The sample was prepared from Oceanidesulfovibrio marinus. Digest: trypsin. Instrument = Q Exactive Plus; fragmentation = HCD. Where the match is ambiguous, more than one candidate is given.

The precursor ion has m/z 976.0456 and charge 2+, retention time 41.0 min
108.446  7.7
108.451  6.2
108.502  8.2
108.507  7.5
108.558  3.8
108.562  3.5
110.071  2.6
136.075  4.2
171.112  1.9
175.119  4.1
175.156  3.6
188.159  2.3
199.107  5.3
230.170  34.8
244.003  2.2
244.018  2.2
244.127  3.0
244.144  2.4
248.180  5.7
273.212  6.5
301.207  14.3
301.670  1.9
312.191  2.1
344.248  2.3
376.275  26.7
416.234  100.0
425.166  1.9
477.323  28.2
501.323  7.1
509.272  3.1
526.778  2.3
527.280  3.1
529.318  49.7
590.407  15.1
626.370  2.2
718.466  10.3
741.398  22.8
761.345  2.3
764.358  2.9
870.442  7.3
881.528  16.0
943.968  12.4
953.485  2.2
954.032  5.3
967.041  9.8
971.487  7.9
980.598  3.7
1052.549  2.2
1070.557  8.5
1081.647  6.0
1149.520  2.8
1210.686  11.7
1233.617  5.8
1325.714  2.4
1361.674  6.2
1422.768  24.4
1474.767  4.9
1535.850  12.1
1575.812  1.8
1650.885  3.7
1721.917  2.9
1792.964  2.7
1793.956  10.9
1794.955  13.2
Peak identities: 376.275 (y1 +K[TMT6plex]) | 477.323 (y2 +T) | 590.407 (y3 +I) | 718.466 (y4 +Q) | 881.528 (y5 +Y) | 980.598 (y6 +V) | 1081.647 (y7 +T) | 1210.686 (y8 +E) | 1325.714 (y9 +D) | 1422.768 (y10 +P) | 1535.850 (y11 +L) | 1650.885 (y12 +D) | 301.207 (b1 +[TMT6plex]-A) | 416.234 (b2 +D) | 529.318 (b3 +L) | 626.370 (b4 +P) | 741.398 (b5 +D) | 870.442 (b6 +E) | 971.487 (b7 +T) | 1070.557 (b8 +V) | 1233.617 (b9 +Y) | 1361.674 (b10 +Q) | 1474.767 (b11 +I) | 1575.812 (b12 +T) | 953.485 (b7-H2O) | 1052.549 (b8-H2O) | 273.212 (a1) | 501.323 (a3) | 967.041 (p-H2O++) | 136.075 (imm. Y) | 230.170 (whole tag)
Peptide call: [TMT6plex]-ADLPDETVYQITK[TMT6plex], 99%
Mods: a TMT 6/10/11-plex tag on the N-terminus and a TMT 6/10/11-plex tag on K13
Molecular formula: C82[13C]8H145N17[15N]2O28
Theoretical neutral mass: 1950.0716 Da
Precursor mass error: +2.6 ppm
Matched intensity: 76%
Bonds covered: 12 of 12
Protein match: C4-dicarboxylate ABC transporter substrate-binding protein (DQK91_12090, A0A6P1ZIV7)
Protein positions: 270-282
Protein's organism: Oceanidesulfovibrio marinus
Observed mass: 1950.077 Da
Residues whose order the peaks leave open: none